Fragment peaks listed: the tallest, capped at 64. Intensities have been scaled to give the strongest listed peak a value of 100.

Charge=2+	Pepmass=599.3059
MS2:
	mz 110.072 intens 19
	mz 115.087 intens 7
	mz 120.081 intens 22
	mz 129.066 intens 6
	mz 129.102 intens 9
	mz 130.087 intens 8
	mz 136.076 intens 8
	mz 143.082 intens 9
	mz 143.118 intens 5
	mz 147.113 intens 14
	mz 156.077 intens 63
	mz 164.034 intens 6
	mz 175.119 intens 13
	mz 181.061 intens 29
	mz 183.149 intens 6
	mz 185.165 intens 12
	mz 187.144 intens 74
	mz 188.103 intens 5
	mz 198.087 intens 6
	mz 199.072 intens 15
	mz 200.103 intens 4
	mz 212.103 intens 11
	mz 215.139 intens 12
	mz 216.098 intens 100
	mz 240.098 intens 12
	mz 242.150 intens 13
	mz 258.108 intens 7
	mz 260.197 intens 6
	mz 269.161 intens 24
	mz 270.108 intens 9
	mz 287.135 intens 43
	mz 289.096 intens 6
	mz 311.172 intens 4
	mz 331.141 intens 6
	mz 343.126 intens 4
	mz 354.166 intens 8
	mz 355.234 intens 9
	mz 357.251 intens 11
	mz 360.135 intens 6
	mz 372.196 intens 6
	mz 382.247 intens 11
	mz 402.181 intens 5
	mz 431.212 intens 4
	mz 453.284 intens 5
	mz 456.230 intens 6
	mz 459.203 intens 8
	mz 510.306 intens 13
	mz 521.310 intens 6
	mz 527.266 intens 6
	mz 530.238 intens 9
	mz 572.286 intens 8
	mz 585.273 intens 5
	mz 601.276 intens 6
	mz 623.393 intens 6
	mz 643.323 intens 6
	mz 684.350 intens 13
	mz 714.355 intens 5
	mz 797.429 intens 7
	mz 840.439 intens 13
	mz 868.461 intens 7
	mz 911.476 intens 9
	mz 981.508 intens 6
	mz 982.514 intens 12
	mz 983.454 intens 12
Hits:
1. SQAAGC[Carbamidomethyl]LGALLH (almost certain)
Calculated mass: 1196.5972 Da
Intensity explained: 51%
Cleavages seen: 9 of 11
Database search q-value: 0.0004
Specificity: one end was not made by the enzyme
Fragment annotation: 156.08 = y1; 269.16 = y2; 382.25 = y3; 453.28 = y4; 510.31 = y5; 623.39 = y6; 840.44 = y8; 911.48 = y9; 982.51 = y10; 216.10 = b2; 287.14 = b3; 198.09 = b2-18; 199.07 = b2-17; 270.11 = b3-17; 188.10 = a2; 115.09 = int AA-28; 129.07 = int AG; 143.08 = int AA; 200.10 = int QA; 242.15 = int LGA; 289.10 = int AGC[Carbamidomethyl]; 355.23 = int LGAL; 360.14 = int AAGC[Carbamidomethyl]; 402.18 = int AGC[Carbamidomethyl]L; 110.07 = H immonium

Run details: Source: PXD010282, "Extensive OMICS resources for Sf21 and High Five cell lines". The study covers Spodoptera frugiperda and Trichoplusia ni. The sample: strain: Sf21; material: cells; extract: tryptic peptides, high pH reversed-phase prefractionated; method: MaxQuant Andromeda peak list, HCD FTMS. The enzyme used for digestion was trypsin. Fragments with a clear isotope pattern were recalculated as singly charged ions.